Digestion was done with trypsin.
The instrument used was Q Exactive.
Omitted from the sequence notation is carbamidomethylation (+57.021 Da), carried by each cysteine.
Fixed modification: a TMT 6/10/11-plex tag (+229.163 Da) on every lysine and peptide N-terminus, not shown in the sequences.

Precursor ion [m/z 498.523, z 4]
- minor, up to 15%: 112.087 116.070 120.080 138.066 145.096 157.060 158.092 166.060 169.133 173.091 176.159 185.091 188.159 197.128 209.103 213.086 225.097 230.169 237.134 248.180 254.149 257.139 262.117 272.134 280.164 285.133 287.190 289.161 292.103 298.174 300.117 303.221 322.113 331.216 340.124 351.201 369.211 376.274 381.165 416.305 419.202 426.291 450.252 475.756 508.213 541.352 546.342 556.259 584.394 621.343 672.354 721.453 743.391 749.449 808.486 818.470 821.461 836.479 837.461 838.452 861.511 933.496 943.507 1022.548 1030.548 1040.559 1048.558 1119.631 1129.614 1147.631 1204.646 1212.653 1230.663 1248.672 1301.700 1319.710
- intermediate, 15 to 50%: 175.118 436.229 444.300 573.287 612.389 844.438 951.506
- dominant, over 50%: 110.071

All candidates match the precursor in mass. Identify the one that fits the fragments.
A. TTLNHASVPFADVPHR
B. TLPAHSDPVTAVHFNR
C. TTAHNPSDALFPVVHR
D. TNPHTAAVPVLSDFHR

The answer is B.

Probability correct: 99%
Identified fragments: 175.118 = y1 | 289.161 = y2 | 436.229 = y3 | 573.287 = y4 | 672.354 = y5 | 743.391 = y6 | 844.438 = y7 | 943.507 = y8 | 1040.559 = y9 | 331.216 = b1 | 444.300 = b2 | 541.352 = b3 | 612.389 = b4 | 749.449 = b5 | 836.479 = b6 | 951.506 = b7 | 1048.558 = b8 | 1147.631 = b9 | 1248.672 = b10 | 1319.710 = b11 | 158.092 = y1-NH3 | 272.134 = y2-NH3 | 419.202 = y3-NH3 | 556.259 = y4-NH3 | 1022.548 = y9-H2O | 426.291 = b2-H2O | 818.470 = b6-H2O | 933.496 = b7-H2O | 1030.548 = b8-H2O | 1129.614 = b9-H2O | 1230.663 = b10-H2O | 1301.700 = b11-H2O | 303.221 = a1 | 416.305 = a2 | 584.394 = a4 | 721.453 = a5 | 808.486 = a6 | 1119.631 = a9 | 145.096 = internal TA-CO | 169.133 = internal PV-CO | 173.091 = internal TA | 185.091 = internal DP-CO | 197.128 = internal PV | 209.103 = internal AH | 213.086 = internal DP | 225.097 = internal HS | 237.134 = internal VH | 257.139 = internal HF-CO | 262.117 = internal FN | 280.164 = internal PVT-H2O | 285.133 = internal HF | 298.174 = internal PVT | 300.117 = internal SDP | 322.113 = internal HSD-H2O | 340.124 = internal HSD | 369.211 = internal PVTA | 508.213 = internal PAHSD | 110.071 = imm. H | 112.087 = imm. R-NH3 | 120.080 = imm. F | 230.169 = tag ion